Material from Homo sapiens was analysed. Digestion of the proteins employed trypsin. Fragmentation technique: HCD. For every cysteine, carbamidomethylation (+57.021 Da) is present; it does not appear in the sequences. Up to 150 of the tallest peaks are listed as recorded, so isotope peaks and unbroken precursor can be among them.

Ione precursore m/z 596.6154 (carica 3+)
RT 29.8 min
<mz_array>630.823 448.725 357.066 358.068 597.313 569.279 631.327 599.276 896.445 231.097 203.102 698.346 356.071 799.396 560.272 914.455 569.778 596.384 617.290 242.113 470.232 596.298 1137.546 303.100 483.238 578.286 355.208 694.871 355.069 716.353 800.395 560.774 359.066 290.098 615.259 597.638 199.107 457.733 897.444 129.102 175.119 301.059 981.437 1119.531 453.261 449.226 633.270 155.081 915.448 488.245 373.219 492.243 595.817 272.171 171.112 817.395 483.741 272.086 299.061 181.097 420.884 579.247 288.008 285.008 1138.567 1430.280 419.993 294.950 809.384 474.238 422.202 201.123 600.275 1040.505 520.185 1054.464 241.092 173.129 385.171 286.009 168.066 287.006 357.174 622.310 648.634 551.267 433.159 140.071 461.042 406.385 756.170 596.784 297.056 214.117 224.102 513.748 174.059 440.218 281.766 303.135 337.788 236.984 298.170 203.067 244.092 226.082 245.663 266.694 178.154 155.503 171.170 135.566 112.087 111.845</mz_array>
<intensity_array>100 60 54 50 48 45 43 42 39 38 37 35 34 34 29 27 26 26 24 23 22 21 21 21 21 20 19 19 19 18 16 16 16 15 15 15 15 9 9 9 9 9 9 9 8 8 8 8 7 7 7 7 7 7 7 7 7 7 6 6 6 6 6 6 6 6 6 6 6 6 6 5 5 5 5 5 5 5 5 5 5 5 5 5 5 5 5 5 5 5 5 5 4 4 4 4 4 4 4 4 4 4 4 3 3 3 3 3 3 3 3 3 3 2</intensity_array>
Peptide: TESDSLPGSPTVEDTPR, 99%
PTMs: none
Chemical formula: C73H118N20O32
Intensity explained: 48%
Protein's organism: Homo sapiens
Stretches of unproven order: T1-E2, S3-D4, P7-S9
Fragment ions: 175.119 is y1, 272.171 is y2, 373.219 is y3, 488.245 is y4, 617.290 is y5, 716.353 is y6, 817.395 is y7, 914.455 is y8, 457.733 is y8++, 578.286 is y11++, 231.097 is b2, 433.159 is b4, 520.185 is b5, 633.270 is b6, 355.208 is y3-H2O, 470.232 is y4-H2O, 599.276 is y5-H2O, 698.346 is y6-H2O, 799.396 is y7-H2O, 896.445 is y8-H2O, 448.725 is y8-H2O++, 492.243 is y9-H2O++, 1040.505 is y10-H2O, 1137.546 is y11-H2O, 569.279 is y11-H2O++, 615.259 is b6-H2O, 1054.464 is b11-H2O, 203.102 is a2, 155.081 is PG internal, 171.112 is PT-CO internal, 173.129 is SL-CO internal, 181.097 is PT-H2O internal, 199.107 is PT internal, 201.123 is SL internal, 203.067 is SD internal, 224.102 is PGS-H2O internal, 242.113 is PGS internal, 272.086 is SDS-H2O internal, 290.098 is SDS internal, 112.087 is R-NH3 immonium, 449.226 is y8-H2O++ iso1, 569.778 is y11-H2O++ iso1, 600.275 is y5-H2O iso1, 800.395 is y7-H2O iso1, 897.444 is y8-H2O iso1